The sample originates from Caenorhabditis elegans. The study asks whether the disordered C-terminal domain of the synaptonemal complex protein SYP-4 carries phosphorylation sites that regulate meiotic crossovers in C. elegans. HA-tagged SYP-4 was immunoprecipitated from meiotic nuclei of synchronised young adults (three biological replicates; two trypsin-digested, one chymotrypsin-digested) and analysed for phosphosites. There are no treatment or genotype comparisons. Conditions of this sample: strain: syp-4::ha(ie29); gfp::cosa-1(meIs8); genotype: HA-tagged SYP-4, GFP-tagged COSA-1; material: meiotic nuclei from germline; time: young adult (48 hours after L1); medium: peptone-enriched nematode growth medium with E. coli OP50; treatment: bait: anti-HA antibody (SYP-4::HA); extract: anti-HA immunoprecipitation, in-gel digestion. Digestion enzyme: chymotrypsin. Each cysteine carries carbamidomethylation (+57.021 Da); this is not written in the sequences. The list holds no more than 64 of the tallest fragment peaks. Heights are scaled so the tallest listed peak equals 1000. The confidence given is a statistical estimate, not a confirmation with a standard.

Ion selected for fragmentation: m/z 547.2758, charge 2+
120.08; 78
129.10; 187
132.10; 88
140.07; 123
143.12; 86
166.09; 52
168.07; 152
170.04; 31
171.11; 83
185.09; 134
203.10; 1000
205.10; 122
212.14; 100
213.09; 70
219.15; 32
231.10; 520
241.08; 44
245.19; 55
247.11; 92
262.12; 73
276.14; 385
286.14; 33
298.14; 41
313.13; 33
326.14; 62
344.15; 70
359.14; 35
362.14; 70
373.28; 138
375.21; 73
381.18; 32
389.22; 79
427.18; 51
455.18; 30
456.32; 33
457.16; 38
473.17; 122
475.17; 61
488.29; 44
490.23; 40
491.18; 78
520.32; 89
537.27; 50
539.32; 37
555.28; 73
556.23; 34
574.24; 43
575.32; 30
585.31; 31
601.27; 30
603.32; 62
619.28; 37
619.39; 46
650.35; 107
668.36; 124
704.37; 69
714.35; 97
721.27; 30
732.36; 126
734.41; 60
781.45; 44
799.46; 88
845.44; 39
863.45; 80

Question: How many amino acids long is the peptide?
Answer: 9 residues in total.

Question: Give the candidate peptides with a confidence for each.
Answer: TEEDVM[Oxidation]KLL
Estimated confidence: 99%

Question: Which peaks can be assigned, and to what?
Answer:
- 132.10: y1
- 245.19: y2
- 373.28: y3
- 520.32: y4
- 619.39: y5
- 734.41: y6
- 863.45: y7
- 231.10: b2
- 475.17: b4
- 574.24: b5
- 721.27: b6
- 456.32: y4-CH4SO
- 799.46: y7-CH4SO
- 845.44: y7-H2O
- 213.09: b2-H2O
- 457.16: b4-H2O
- 556.23: b5-H2O
- 203.10: a2
- 326.14: EDV-H2O internal
- 344.15: EDV internal
- 362.14: DVM[Oxidation] internal
- 375.21: VM[Oxidation]K internal
- 389.22: M[Oxidation]KL internal
- 488.29: VM[Oxidation]KL internal
- 490.23: DVM[Oxidation]K internal
- 491.18: EDVM[Oxidation] internal

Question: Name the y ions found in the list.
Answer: y1, y2, y3, y4, y5, y6 and y7.

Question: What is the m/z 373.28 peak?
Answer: That peak, m/z 373.28, is y3: the last 3 residues (KLL), charge 1+.